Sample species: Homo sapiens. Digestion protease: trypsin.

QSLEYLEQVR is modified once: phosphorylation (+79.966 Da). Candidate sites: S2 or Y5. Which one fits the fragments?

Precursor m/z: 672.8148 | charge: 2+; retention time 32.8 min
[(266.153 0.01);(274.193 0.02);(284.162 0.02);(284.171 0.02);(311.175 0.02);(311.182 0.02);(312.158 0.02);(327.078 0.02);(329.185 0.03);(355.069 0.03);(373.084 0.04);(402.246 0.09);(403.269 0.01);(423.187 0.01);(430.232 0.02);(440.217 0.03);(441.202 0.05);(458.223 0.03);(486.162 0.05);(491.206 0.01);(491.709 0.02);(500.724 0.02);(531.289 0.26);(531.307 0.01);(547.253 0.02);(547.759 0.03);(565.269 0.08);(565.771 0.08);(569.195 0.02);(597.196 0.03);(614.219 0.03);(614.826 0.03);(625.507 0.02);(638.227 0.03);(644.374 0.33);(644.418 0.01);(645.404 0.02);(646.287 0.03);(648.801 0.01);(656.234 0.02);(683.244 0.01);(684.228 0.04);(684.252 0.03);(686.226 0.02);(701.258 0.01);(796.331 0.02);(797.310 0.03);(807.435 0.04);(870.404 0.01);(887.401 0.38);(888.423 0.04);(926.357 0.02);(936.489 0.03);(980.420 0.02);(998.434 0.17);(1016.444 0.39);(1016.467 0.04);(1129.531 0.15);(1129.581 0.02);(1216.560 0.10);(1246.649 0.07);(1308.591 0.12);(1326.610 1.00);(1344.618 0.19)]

So it is Y5: QSLEY[+79.9663]LEQVR. The observation of y6 at 887.401, y7 at 1016.444 and y8 at 1129.531 is consistent with Y5 and inconsistent with S2.

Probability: 99%
Identified fragments:
402.246	y3
531.289	y4
644.374	y5
887.401	y6
1016.444	y7
1129.531	y8
565.269	y8 2+
1216.560	y9
329.185	b3
458.223	b4
701.258	b5
998.434	y7-H2O
311.175	b3-H2O
312.158	b3-NH3
440.217	b4-H2O
441.202	b4-NH3
683.244	b5-H2O
684.228	b5-NH3
796.331	b6-H2O
797.310	b6-NH3
926.357	b7-NH3
430.232	a4
1344.618	p
486.162	internal LEY[+79.9663]
614.219	internal Y[+79.9663]LEQ
565.771	y8 2+ isotope